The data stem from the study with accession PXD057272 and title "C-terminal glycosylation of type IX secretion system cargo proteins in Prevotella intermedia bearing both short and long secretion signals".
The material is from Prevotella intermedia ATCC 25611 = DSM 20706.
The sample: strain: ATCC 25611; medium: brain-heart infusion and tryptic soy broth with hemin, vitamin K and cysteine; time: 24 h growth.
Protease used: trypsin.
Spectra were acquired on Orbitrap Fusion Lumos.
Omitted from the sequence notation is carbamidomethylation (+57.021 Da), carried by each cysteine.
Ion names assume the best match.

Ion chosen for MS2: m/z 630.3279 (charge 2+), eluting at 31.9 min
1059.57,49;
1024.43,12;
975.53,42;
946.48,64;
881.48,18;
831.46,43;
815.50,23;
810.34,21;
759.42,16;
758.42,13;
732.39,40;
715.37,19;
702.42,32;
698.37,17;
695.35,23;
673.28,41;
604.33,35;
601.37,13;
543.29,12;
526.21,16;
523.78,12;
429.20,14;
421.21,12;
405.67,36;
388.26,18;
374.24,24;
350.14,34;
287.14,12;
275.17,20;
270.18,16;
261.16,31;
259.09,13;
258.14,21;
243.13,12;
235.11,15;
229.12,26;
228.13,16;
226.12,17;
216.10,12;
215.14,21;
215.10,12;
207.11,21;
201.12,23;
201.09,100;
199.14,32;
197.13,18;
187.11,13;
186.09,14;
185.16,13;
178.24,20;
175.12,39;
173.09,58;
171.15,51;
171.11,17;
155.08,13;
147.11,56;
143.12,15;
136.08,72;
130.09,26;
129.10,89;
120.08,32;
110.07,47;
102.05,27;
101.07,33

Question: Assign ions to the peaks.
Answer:
| m/z | ion |
|---|---|
| 147.11 | y1 |
| 275.17 | y2 |
| 388.26 | y3 |
| 604.33 | y5 |
| 732.39 | y6 |
| 831.46 | y7 |
| 946.48 | y8 |
| 1059.57 | y9 |
| 201.09 | b2 |
| 429.20 | b4 |
| 129.10 | y1-H2O |
| 130.09 | y1-NH3 |
| 258.14 | y2-NH3 |
| 715.37 | y6-NH3 |
| 173.09 | a2 |
| 101.07 | immonium Q |
| 102.05 | immonium E |

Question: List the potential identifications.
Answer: AEIDVQSELQK
Confidence in the match: 99%
Also possible: none in contention

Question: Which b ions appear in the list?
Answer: b2 and b4.

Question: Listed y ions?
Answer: y1, y2, y3, y5, y6, y7, y8 and y9.

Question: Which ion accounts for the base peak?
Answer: The peak at m/z 201.09 is the ion b2, which here means the first 2 residues (AE), charge 1+.